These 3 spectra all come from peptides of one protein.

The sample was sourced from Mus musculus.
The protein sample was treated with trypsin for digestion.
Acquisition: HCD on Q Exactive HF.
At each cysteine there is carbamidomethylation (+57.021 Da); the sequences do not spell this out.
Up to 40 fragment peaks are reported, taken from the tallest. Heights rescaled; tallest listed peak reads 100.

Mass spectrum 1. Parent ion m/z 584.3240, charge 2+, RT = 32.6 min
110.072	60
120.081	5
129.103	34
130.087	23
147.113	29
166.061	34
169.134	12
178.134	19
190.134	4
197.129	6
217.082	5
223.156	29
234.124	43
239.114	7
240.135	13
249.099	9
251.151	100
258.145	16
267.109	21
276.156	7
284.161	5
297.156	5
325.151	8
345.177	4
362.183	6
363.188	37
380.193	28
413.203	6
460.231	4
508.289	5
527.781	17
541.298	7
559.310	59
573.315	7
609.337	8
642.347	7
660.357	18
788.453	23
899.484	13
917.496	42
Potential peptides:
  LHEKTPVSEK	99%
Ions assigned: 110.07 immonium H; 129.10 y1-H2O; 130.09 y1-NH3; 147.11 y1; 169.13 int PV-CO; 197.13 int PV; 217.08 int SE; 223.16 a2; 239.11 int HE-CO; 249.10 int HE-H2O; 251.15 b2; 258.15 y2-H2O; 267.11 int HE; 276.16 y2; 284.16 int PVS; 345.18 y3-H2O; 362.18 b3-H2O; 363.19 y3; 380.19 b3; 413.20 int PVSE; 508.29 b4; 527.78 y9++; 541.30 y5-H2O; 559.31 y5; 609.34 b5; 642.35 y6-H2O; 660.36 y6; 788.45 y7; 899.48 y8-H2O; 917.50 y8

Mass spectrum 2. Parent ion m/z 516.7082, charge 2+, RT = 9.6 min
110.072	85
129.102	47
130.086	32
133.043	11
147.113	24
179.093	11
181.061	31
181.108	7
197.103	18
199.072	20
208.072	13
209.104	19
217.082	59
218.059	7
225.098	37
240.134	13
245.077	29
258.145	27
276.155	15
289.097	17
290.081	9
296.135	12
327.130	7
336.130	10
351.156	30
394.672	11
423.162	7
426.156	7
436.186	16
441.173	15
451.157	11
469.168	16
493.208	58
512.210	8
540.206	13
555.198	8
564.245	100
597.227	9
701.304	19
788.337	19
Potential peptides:
  DESHAGCEK	99%
Ions assigned: 110.07 immonium H; 129.10 y1-H2O; 130.09 y1-NH3; 133.04 immonium C(cam); 147.11 y1; 181.11 int HA-CO; 197.10 int SH-CO; 209.10 int HA; 217.08 a2; 218.06 int GC; 225.10 int SH; 245.08 b2; 258.15 y2-H2O; 276.16 y2; 289.10 int AGC; 290.08 int CE; 296.14 int SHA; 351.16 y6++; 394.67 y7++; 426.16 int HAGC; 436.19 y3; 441.17 a4; 451.16 b4-H2O; 469.17 b4; 493.21 y4; 512.21 a5; 540.21 b5; 564.25 y5; 597.23 b6; 701.30 y6; 788.34 y7

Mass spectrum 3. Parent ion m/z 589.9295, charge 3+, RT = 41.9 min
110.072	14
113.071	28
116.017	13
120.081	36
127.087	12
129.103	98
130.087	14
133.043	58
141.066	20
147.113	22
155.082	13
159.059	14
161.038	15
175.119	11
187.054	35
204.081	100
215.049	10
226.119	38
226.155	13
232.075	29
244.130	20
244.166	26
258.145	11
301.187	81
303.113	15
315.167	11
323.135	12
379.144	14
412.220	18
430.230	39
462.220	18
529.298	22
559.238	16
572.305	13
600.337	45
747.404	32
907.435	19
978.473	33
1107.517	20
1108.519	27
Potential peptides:
  CAADDKEACFAVEGPK	99%
Ions assigned: 120.08 immonium F; 127.09 int GP-CO; 129.10 y1-H2O; 130.09 y1-NH3; 133.04 a1; 147.11 y1; 155.08 int GP; 204.08 a2; 226.16 y2-H2O; 232.08 b2; 244.13 int DK; 244.17 y2; 258.15 int KE; 301.19 y3; 303.11 b3; 379.14 int ACF; 412.22 y4-H2O; 430.23 y4; 529.30 y5; 600.34 y6; 747.40 y7; 907.44 y8; 978.47 y9; 1107.52 y10; 1108.52 y10 isotope

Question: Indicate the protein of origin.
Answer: Albumin (ALB, P02769, Bos taurus).

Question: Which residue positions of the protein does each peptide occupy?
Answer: DESHAGCEK (80-88), LHEKTPVSEK (486-495), CAADDKEACFAVEGPK (582-597).

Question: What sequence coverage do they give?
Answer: 35 of 607 residues; coverage 6%.